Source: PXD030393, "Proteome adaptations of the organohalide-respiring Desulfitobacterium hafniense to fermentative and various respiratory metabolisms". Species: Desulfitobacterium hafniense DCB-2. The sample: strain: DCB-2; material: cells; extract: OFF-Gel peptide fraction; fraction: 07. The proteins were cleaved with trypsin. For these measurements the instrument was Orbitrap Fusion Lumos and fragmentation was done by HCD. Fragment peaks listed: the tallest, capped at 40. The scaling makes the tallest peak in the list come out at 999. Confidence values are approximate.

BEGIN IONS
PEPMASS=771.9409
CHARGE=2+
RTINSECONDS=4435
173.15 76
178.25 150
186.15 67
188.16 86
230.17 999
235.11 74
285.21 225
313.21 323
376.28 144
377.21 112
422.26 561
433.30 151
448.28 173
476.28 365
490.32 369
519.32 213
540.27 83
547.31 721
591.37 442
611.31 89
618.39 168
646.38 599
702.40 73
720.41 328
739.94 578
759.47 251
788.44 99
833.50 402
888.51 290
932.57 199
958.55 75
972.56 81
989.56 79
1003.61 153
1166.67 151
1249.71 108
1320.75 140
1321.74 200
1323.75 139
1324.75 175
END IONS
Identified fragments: 376.28 y1 +K(tmt); 433.30 y2 +G; 490.32 y3 +G; 591.37 y4 +T; 720.41 y5 +E; 833.50 y6 +I; 932.57 y7 +V; 1003.61 y8 +A; 1166.67 y9 +Y; 377.21 b1 +(tmt)-M(ox); 540.27 b2 +Y; 611.31 b3 +A; 702.40 y5-18; 476.28 b2-64; 547.31 b3-64; 646.38 b4-64; 759.47 b5-64; 888.51 b6-64; 989.56 b7-64; 739.94 prec-64(2+); 230.17 whole tag
Candidates:
1. (tmt)-M(ox)YAVIETGGK(tmt) - 0.99
Elemental formula: C63[13C]8H117N13[15N]2O20S
Matched intensity: 68%
Bond coverage: 9 of 9
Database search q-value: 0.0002
From protein: Large ribosomal subunit protein bL21 (rplU, B8FUS3)
Protein's organism: Desulfitobacterium hafniense